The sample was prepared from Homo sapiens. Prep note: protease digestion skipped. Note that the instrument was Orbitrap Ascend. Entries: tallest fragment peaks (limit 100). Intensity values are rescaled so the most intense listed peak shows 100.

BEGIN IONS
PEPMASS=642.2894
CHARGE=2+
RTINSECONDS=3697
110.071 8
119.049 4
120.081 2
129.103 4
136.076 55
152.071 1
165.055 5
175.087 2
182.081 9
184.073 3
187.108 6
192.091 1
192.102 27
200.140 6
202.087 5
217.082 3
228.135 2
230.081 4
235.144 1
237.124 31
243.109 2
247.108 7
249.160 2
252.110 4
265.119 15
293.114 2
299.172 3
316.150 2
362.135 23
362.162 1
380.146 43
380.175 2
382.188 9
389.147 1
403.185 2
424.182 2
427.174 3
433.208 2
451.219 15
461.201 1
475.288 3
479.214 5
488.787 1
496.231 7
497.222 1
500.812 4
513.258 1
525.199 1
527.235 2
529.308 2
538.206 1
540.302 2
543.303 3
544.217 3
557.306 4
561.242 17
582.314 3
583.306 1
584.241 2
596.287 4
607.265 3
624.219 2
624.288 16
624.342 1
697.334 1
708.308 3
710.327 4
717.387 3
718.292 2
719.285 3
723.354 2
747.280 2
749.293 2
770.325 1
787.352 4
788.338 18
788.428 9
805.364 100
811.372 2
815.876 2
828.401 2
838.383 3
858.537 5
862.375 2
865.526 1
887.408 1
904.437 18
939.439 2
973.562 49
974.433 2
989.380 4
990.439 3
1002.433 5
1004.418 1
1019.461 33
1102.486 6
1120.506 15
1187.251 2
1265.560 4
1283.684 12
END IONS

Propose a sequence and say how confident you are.
YTDVPFHNQY [very strong, 99%]

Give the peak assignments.
110.071 imm(H), 120.081 imm(F), 136.076 imm(Y), 182.081 y1, 217.082 TD internal, 237.124 a2, 243.109 NQ internal, 247.108 b2-H2O, 252.110 HN internal, 265.119 b2, 293.114 y2-NH3, 316.150 TDV internal, 362.135 b3-H2O, 380.146 b3, 382.188 PFH internal, 403.185 y6(2+), 424.182 y3, 451.219 a4, 461.201 b4-H2O, 479.214 b4, 496.231 PFHN internal, 527.235 FHNQ internal, 544.217 y4-NH3, 561.242 y4, 624.288 PFHNQ internal, 708.308 y5, 788.338 y6-NH3, 805.364 y6, 887.408 y7-NH3, 904.437 y7, 974.433 b8, 1002.433 y8-NH3, 1019.461 y8, 1102.486 b9, 1120.506 y9

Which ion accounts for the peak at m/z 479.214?
The signal at m/z 479.214 is annotated b4: the first 4 residues (YTDV), charge 1+.